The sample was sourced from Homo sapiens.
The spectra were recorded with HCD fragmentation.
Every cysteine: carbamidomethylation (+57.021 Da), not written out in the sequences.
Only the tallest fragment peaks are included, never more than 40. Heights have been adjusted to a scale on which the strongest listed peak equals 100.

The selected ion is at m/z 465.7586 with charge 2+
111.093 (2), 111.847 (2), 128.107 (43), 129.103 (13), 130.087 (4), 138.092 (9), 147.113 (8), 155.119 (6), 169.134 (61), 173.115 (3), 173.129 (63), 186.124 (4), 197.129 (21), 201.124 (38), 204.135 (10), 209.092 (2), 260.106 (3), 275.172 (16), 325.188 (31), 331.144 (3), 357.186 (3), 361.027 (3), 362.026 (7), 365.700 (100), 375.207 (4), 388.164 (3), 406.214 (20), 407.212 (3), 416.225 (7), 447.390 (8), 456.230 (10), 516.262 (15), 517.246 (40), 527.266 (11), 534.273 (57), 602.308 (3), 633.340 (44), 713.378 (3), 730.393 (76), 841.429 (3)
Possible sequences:
* VTPVQMAGK (0.99)
Calculated mass: 929.5004 Da
Error: +2.4 ppm
Backbone bonds with an ion: 8 of 8
Observed mass: 929.503 Da
Assigned peaks: 147.113 -> y1, 204.135 -> y2, 275.172 -> y3, 406.214 -> y4, 534.273 -> y5, 633.340 -> y6, 730.393 -> y7, 365.700 -> y7++, 416.225 -> y8++, 201.124 -> b2, 129.103 -> y1-H2O, 130.087 -> y1-NH3, 186.124 -> y2-H2O, 517.246 -> y5-NH3, 357.186 -> y7-NH3++, 173.129 -> a2, 169.134 -> internal PV-CO, 197.129 -> internal PV, 260.106 -> internal QM, 325.188 -> internal PVQ, 331.144 -> internal QMA, 388.164 -> internal QMAG, 456.230 -> internal PVQM, 527.266 -> internal PVQMA